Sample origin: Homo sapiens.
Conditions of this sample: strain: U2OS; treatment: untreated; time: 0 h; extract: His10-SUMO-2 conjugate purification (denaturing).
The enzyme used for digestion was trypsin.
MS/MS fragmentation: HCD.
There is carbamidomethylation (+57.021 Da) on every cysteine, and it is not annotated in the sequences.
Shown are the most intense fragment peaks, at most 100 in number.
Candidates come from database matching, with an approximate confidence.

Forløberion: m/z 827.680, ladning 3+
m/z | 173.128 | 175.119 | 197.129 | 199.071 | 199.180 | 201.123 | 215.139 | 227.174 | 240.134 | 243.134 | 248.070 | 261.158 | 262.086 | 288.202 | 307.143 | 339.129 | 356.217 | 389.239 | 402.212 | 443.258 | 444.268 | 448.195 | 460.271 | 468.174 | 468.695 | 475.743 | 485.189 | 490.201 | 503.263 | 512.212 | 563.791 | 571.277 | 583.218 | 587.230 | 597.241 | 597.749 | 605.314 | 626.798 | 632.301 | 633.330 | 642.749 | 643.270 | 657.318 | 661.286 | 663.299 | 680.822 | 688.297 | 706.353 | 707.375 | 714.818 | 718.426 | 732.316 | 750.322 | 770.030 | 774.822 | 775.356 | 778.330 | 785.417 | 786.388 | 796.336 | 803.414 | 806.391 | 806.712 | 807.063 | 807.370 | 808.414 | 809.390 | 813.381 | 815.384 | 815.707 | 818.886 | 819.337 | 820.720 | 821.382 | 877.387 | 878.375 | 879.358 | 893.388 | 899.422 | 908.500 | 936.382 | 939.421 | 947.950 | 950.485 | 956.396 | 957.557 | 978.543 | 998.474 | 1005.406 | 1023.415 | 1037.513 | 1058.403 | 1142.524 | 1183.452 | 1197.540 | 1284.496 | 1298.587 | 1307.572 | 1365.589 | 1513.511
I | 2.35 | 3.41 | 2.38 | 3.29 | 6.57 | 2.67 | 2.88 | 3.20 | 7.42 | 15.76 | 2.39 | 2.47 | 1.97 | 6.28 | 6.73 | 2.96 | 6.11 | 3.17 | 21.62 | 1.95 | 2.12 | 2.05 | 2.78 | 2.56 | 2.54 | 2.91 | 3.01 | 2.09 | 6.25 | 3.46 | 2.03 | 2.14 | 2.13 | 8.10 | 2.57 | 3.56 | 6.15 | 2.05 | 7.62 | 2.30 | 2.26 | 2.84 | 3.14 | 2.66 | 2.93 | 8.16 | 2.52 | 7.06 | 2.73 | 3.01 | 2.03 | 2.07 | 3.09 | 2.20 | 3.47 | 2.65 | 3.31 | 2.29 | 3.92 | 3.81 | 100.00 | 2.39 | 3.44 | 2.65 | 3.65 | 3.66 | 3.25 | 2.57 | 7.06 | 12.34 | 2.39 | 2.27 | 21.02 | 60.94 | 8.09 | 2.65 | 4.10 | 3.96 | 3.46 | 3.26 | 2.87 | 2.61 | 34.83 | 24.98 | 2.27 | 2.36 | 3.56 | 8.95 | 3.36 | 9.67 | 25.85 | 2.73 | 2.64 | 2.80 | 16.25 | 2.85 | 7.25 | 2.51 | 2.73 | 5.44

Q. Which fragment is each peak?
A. y3 +LEK 389.239, y5 +SE 605.314, y6 +T 706.353, y7 +P 803.414, y7^2 402.212, y8 +F 950.485, y8^2 475.743, y9 +S 1037.513, y10 +C 1197.540, y11 +T 1298.587, b2 +LE 243.134, b3 +L 356.217, b4 +S 443.258, b6 +CM(ox) 750.322, b7 +E 879.358, b8 +G 936.382, b9 +S 1023.415, b10 +C 1183.452, b11 +T 1284.496, y7-H2O 785.417, y7-NH3 786.388, b6-H2O 732.316, b9-H2O 1005.406, a2 215.139, internal-LS-CO 173.128, internal-LS 201.123, internal-SC 248.070, internal-CT 262.086

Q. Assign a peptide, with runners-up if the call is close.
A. LELSCM(ox)EGSCTCSFPTSELEK
Reliability: 0.99
Lower-ranked matches: none